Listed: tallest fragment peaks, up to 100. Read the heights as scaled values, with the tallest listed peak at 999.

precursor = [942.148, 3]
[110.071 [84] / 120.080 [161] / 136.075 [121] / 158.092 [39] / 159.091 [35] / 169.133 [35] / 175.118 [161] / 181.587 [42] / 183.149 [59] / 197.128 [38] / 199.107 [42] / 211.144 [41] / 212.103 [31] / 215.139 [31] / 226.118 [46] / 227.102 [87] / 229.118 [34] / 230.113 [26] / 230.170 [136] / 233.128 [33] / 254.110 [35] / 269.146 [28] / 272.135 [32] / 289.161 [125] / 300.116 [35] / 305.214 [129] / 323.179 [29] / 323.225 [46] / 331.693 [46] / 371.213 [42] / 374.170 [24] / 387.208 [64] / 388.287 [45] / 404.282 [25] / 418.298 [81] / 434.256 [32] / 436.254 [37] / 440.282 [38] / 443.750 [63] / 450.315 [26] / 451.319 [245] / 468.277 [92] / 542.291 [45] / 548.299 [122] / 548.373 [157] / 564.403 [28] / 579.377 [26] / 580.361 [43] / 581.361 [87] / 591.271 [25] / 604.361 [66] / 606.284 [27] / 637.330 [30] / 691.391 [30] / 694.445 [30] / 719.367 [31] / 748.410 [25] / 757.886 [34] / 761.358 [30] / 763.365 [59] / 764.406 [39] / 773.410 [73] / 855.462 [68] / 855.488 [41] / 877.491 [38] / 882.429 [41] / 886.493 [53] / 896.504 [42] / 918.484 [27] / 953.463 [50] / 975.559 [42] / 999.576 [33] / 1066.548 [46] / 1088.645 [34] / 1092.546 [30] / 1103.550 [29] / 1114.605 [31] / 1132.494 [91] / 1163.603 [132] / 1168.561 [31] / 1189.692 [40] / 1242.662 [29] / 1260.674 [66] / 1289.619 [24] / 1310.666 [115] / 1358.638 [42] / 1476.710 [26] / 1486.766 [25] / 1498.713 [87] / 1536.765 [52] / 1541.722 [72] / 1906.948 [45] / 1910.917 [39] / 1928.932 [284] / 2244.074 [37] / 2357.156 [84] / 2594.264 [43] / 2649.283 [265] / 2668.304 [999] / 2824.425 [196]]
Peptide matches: {"(tmtpro)-YILSDSSPVPEFPLAYLTSENR, carrying a sodium ion in place of a proton (+21.982 Da) at an undetermined site": "highly likely"}
Source protein: Carnitine O-palmitoyltransferase 2, mitochondrial (Cpt2, P52825)
Fragment annotation: 175.118 is y1, 289.161 is y2, 606.284 is y5, 719.367 is y6, 882.429 is y7, 953.463 is y8, 1066.548 is y9, 1163.603 is y10, 1310.666 is y11, 1536.765 is y13, 1906.948 is y17, 2244.074 is y20, 2357.156 is y21, 468.277 is b1, 581.361 is b2, 694.445 is b3, 918.484 is b5, 1092.546 is b7, 158.092 is y1-NH3, 272.135 is y2-NH3, 440.282 is a1, 2824.425 is p, 374.170 is internal PEF, 120.080 is immonium F, 136.075 is immonium Y, 305.214 is cleaved tag

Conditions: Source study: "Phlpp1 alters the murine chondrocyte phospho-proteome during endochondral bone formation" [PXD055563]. Source organism: Mus musculus. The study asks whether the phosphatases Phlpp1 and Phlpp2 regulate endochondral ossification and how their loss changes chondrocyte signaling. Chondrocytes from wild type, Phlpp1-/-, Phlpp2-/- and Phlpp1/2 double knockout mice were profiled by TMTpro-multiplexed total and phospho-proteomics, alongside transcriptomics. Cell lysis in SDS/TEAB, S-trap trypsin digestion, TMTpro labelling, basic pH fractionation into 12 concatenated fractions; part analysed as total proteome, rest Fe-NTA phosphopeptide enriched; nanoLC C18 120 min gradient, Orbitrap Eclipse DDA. Conditions of this sample: material: chondrocytes; extract: total protein (unenriched); fraction: 10. Proteins were cut into peptides with trypsin.